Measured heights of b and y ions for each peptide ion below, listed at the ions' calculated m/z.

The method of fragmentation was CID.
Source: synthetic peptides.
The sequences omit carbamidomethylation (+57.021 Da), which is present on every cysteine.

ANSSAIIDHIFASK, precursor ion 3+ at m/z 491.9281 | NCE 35
147.113: 1% = y(1) / 153.095: 1% = y(3)²⁺ / 186.087: 10% = b(2) / 234.145: 1% = y(2) / 273.119: 2% = b(3)
283.171: 1% = y(5)²⁺ / 305.182: 1% = y(3) / 351.700: 3% = y(6)²⁺ / 360.151: 1% = b(4) / 409.214: 3% = y(7)²⁺
431.188: 1% = b(5) / 452.250: 3% = y(4) / 455.225: 1% = b(9)²⁺ / 465.756: 12% = y(8)²⁺ / 522.298: 16% = y(9)²⁺
544.273: 1% = b(6) / 557.816: 23% = y(10)²⁺ / 565.334: 1% = y(5) / 585.301: 1% = b(11)²⁺ / 601.332: 29% = y(11)²⁺
620.820: 1% = b(12)²⁺ / 644.848: 100% = y(12)²⁺ / 657.357: 2% = b(7) / 664.336: 1% = b(13)²⁺ / 701.870: 10% = y(13)²⁺
702.393: 10% = y(6) / 772.384: 1% = b(8) / 817.420: 1% = y(7) / 909.442: 1% = b(9) / 930.504: 1% = y(8)
1043.588: 1% = y(9) / 1169.595: 1% = b(11) / 1240.632: 1% = b(12)

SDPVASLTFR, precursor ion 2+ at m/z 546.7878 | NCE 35
175.119: 1% = y(1) / 203.066: 1% = b(2) / 300.119: 1% = b(3) / 312.179: 1% = y(5)²⁺ / 322.187: 3% = y(2)
397.232: 1% = y(7)²⁺ / 399.187: 5% = b(4) / 423.235: 5% = y(3) / 445.758: 100% = y(8)²⁺ / 470.225: 8% = b(5)
503.272: 1% = y(9)²⁺ / 536.319: 3% = y(4) / 557.257: 2% = b(6) / 623.351: 11% = y(5) / 670.341: 3% = b(7)
694.388: 13% = y(6) / 771.388: 3% = b(8) / 793.457: 2% = y(7) / 890.509: 6% = y(8) / 918.457: 1% = b(9)
1005.536: 1% = y(9)

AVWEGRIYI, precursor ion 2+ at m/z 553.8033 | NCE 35
171.113: 2% = b(2) / 295.165: 10% = y(2) / 311.190: 1% = y(5)²⁺ / 350.182: 1% = b(6)²⁺ / 357.192: 4% = b(3)
375.711: 1% = y(6)²⁺ / 406.724: 2% = b(7)²⁺ / 408.249: 2% = y(3) / 468.751: 100% = y(7)²⁺ / 486.235: 9% = b(4)
488.256: 61% = b(8)²⁺ / 518.285: 2% = y(8)²⁺ / 543.256: 1% = b(5) / 564.350: 1% = y(4) / 621.372: 18% = y(5)
699.357: 3% = b(6) / 750.414: 11% = y(6) / 812.441: 20% = b(7) / 936.494: 16% = y(7) / 975.505: 17% = b(8)

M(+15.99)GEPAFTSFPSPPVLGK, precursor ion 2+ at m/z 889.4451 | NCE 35
317.218: 6% = y(3) / 334.107: 19% = b(3) / 416.287: 1% = y(4) / 431.159: 1% = b(4) / 471.276: 1% = y(9)²⁺
502.197: 7% = b(5) / 513.340: 2% = y(5) / 565.316: 1% = y(11)²⁺ / 610.392: 40% = y(6) / 638.850: 1% = y(12)²⁺
649.265: 25% = b(6) / 674.369: 1% = y(13)²⁺ / 697.424: 5% = y(7) / 722.895: 71% = y(14)²⁺ / 750.313: 14% = b(7)
787.417: 5% = y(15)²⁺ / 794.477: 100% = y(8) / 837.345: 13% = b(8) / 941.545: 31% = y(9) / 984.413: 37% = b(9)
1028.578: 35% = y(10) / 1081.466: 2% = b(10) / 1129.625: 60% = y(11) / 1168.498: 23% = b(11) / 1265.551: 2% = b(12)
1276.694: 26% = y(12) / 1347.731: 3% = y(13) / 1362.604: 1% = b(13) / 1444.783: 85% = y(14) / 1461.672: 11% = b(14)
1574.756: 13% = b(15) / 1630.848: 1% = y(16) / 1631.777: 3% = b(16)

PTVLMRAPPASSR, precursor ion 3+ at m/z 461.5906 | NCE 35
175.095: 2% = y(3)²⁺ / 175.119: 2% = y(1) / 199.108: 13% = b(2) / 259.140: 3% = y(5)²⁺ / 262.151: 2% = y(2)
298.176: 7% = b(3) / 307.666: 11% = y(6)²⁺ / 343.185: 1% = y(7)²⁺ / 349.705: 10% = b(6)²⁺ / 385.223: 12% = b(7)²⁺
411.260: 8% = b(4) / 420.220: 7% = y(4) / 421.236: 8% = y(8)²⁺ / 433.749: 15% = b(8)²⁺ / 482.276: 13% = b(9)²⁺
486.756: 25% = y(9)²⁺ / 517.273: 19% = y(5) / 542.301: 1% = b(5) / 543.298: 61% = y(10)²⁺ / 561.310: 5% = b(11)²⁺
592.832: 100% = y(11)²⁺ / 604.826: 3% = b(12)²⁺ / 614.326: 7% = y(6) / 643.356: 60% = y(12)²⁺ / 685.363: 3% = y(7)
698.402: 1% = b(6) / 769.439: 5% = b(7) / 866.492: 1% = b(8) / 972.504: 1% = y(9)

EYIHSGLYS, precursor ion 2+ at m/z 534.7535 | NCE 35
269.113: 48% = y(2) / 272.132: 1% = b(4)²⁺ / 293.113: 5% = b(2) / 332.158: 1% = y(6)²⁺ / 382.197: 2% = y(3)
406.197: 1% = b(3) / 439.219: 2% = y(4) / 470.232: 1% = y(8)²⁺ / 482.232: 100% = b(8)²⁺ / 526.251: 45% = y(5)
543.256: 2% = b(4) / 630.288: 1% = b(5) / 663.310: 7% = y(6) / 687.310: 2% = b(6) / 776.394: 8% = y(7)
800.394: 27% = b(7) / 939.457: 1% = y(8) / 963.457: 15% = b(8)

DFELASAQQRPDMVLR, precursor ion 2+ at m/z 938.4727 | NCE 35
263.103: 1% = b(2) / 288.203: 1% = y(2) / 387.271: 1% = y(3) / 392.145: 3% = b(3) / 505.229: 2% = b(4)
507.779: 1% = y(8)²⁺ / 518.312: 39% = y(4) / 571.809: 1% = y(9)²⁺ / 576.266: 4% = b(5) / 607.327: 3% = y(10)²⁺
622.307: 1% = b(11)²⁺ / 633.339: 1% = y(5) / 650.843: 2% = y(11)²⁺ / 663.298: 1% = b(6) / 686.362: 2% = y(12)²⁺
730.392: 14% = y(6) / 734.336: 3% = b(7) / 742.904: 13% = y(13)²⁺ / 745.341: 1% = b(13)²⁺ / 794.875: 1% = b(14)²⁺
807.425: 4% = y(14)²⁺ / 851.417: 2% = b(15)²⁺ / 862.394: 1% = b(8) / 880.959: 100% = y(15)²⁺ / 886.493: 2% = y(7)
990.453: 1% = b(9) / 1014.551: 1% = y(8) / 1142.610: 1% = y(9) / 1146.554: 7% = b(10) / 1213.647: 1% = y(10)
1243.607: 7% = b(11) / 1300.679: 1% = y(11) / 1358.634: 43% = b(12) / 1371.716: 1% = y(12) / 1484.800: 1% = y(13)
1489.674: 1% = b(13) / 1588.742: 2% = b(14) / 1613.843: 2% = y(14) / 1701.827: 7% = b(15)

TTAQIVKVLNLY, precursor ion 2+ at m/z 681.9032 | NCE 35
203.103: 1% = b(2) / 274.140: 1% = b(3) / 295.165: 16% = y(2) / 375.231: 1% = y(6)²⁺ / 402.198: 9% = b(4)
409.208: 24% = y(3) / 477.803: 4% = b(9)²⁺ / 481.308: 2% = y(8)²⁺ / 515.282: 21% = b(5) / 522.292: 8% = y(4)
534.824: 24% = b(10)²⁺ / 545.337: 2% = y(9)²⁺ / 580.856: 6% = y(10)²⁺ / 591.366: 100% = b(11)²⁺ / 614.351: 31% = b(6)
621.361: 8% = y(5) / 631.379: 2% = y(11)²⁺ / 742.446: 6% = b(7) / 749.456: 26% = y(6) / 841.514: 19% = b(8)
848.524: 41% = y(7) / 954.598: 75% = b(9) / 961.608: 25% = y(8) / 1068.641: 28% = b(10) / 1089.667: 5% = y(9)
1160.704: 4% = y(10) / 1181.725: 4% = b(11)

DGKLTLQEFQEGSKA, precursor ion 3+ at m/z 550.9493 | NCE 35
173.056: 1% = b(2) / 218.150: 6% = y(2) / 246.127: 2% = y(5)²⁺ / 258.145: 3% = b(5)²⁺ / 301.151: 5% = b(3)
305.182: 4% = y(3) / 310.156: 4% = y(6)²⁺ / 314.687: 2% = b(6)²⁺ / 362.203: 12% = y(4) / 378.716: 19% = b(7)²⁺
383.690: 7% = y(7)²⁺ / 414.235: 5% = b(4) / 443.237: 18% = b(8)²⁺ / 448.211: 9% = y(8)²⁺ / 491.246: 24% = y(5)
512.241: 64% = y(9)²⁺ / 515.282: 55% = b(5) / 516.772: 25% = b(9)²⁺ / 568.783: 5% = y(10)²⁺ / 580.801: 16% = b(10)²⁺
619.305: 25% = y(6) / 619.307: 25% = y(11)²⁺ / 628.366: 19% = b(6) / 645.322: 25% = b(11)²⁺ / 673.833: 11% = b(12)²⁺
675.849: 9% = y(12)²⁺ / 717.349: 41% = b(13)²⁺ / 739.896: 5% = y(13)²⁺ / 756.425: 10% = b(7) / 766.373: 13% = y(7)
768.407: 7% = y(14)²⁺ / 781.396: 100% = b(14)²⁺ / 885.468: 10% = b(8) / 895.416: 13% = y(8) / 1023.474: 1% = y(9)
1032.536: 2% = b(9) / 1136.558: 1% = y(10) / 1160.595: 1% = b(10) / 1237.606: 1% = y(11) / 1289.637: 1% = b(11)
1346.659: 1% = b(12) / 1433.691: 1% = b(13)

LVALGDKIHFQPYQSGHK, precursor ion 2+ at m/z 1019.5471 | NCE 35
341.193: 2% = y(3) / 397.281: 2% = b(4) / 428.225: 10% = y(4) / 454.302: 1% = b(5) / 474.287: 2% = b(9)²⁺
546.267: 1% = y(9)²⁺ / 547.821: 1% = b(10)²⁺ / 556.284: 3% = y(5) / 569.329: 10% = b(6) / 614.797: 2% = y(10)²⁺
660.377: 2% = b(12)²⁺ / 671.339: 5% = y(11)²⁺ / 697.424: 16% = b(7) / 719.347: 5% = y(6) / 735.386: 35% = y(12)²⁺
792.900: 30% = y(13)²⁺ / 805.938: 3% = b(14)²⁺ / 810.508: 48% = b(8) / 816.400: 100% = y(7) / 821.410: 9% = y(14)²⁺
849.454: 9% = b(15)²⁺ / 877.952: 17% = y(15)²⁺ / 877.965: 17% = b(16)²⁺ / 913.471: 23% = y(16)²⁺ / 944.458: 14% = y(8)
946.494: 73% = b(17)²⁺ / 947.567: 38% = b(9) / 963.005: 8% = y(17)²⁺ / 1091.527: 43% = y(9) / 1094.636: 32% = b(10)
1222.694: 71% = b(11) / 1228.586: 91% = y(10) / 1319.747: 6% = b(12) / 1341.670: 29% = y(11) / 1469.765: 24% = y(12)
1482.810: 14% = b(13) / 1584.792: 7% = y(13) / 1610.869: 16% = b(14) / 1641.813: 10% = y(14) / 1697.901: 5% = b(15)
1754.897: 9% = y(15) / 1754.922: 9% = b(16) / 1825.934: 1% = y(16) / 1891.981: 1% = b(17)

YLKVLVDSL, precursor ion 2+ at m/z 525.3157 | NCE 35
219.134: 26% = y(2) / 277.155: 36% = b(2) / 309.205: 1% = b(5)²⁺ / 334.161: 33% = y(3) / 358.739: 1% = b(6)²⁺
387.242: 1% = y(7)²⁺ / 405.250: 12% = b(3) / 416.252: 9% = b(7)²⁺ / 433.229: 29% = y(4) / 443.784: 1% = y(8)²⁺
459.768: 34% = b(8)²⁺ / 504.318: 14% = b(4) / 546.313: 10% = y(5) / 617.402: 67% = b(5) / 645.382: 20% = y(6)
716.471: 100% = b(6) / 773.477: 91% = y(7) / 831.497: 42% = b(7) / 886.561: 4% = y(8) / 918.529: 30% = b(8)